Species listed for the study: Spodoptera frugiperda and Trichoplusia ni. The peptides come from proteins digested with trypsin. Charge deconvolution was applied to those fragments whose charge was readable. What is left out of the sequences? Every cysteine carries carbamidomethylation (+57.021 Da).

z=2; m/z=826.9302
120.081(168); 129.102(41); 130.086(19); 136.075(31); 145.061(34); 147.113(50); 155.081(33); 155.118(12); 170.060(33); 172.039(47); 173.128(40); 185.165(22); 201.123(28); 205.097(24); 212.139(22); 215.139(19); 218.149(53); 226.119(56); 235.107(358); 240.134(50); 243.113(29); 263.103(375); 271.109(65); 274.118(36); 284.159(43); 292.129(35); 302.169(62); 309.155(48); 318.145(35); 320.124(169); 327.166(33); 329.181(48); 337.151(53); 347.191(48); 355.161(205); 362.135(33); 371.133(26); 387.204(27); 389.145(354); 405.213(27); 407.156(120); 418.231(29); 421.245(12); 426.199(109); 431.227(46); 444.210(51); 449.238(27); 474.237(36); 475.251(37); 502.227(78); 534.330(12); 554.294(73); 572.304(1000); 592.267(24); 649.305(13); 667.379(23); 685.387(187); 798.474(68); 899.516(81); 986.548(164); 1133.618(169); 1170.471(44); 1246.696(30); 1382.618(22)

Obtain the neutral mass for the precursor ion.
First m/z − 1.00728, then × 2: 1651.846 Da.

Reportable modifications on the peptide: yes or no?
Nope.

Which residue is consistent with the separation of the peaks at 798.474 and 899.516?
Delta = 101.042; match: threonine (T) (residue mass 101.048).

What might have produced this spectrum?
DFGSIFSTLLPGAEAK - very high, 99%

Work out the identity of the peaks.
120.081: imm F | 129.102: y_1-H2O+ | 130.086: y_1-NH3+ | 145.061: internal GS | 147.113: y_1+ | 155.081: internal PG | 201.123: y_2-NH3+ | 205.097: internal FG | 215.139: internal TL | 218.149: y_2+ | 226.119: internal PGA | 235.107: a_2+ | 263.103: b_2+ | 284.159: internal STL-H2O | 292.129: a_3+ | 302.169: internal STL | 320.124: b_3+ | 329.181: y_3-H2O+ | 347.191: y_3+ | 355.161: internal PGAE | 389.145: b_4-H2O+ | 405.213: internal FGSI | 407.156: b_4+ | 418.231: y_4+ | 426.199: internal PGAEA | 449.238: internal IFST | 475.251: y_5+ | 502.227: b_5-H2O+ | 554.294: y_6-H2O+ | 572.304: y_6+ | 685.387: y_7+ | 798.474: y_8+ | 899.516: y_9+ | 986.548: y_10+ | 1133.618: y_11+ | 1246.696: y_12+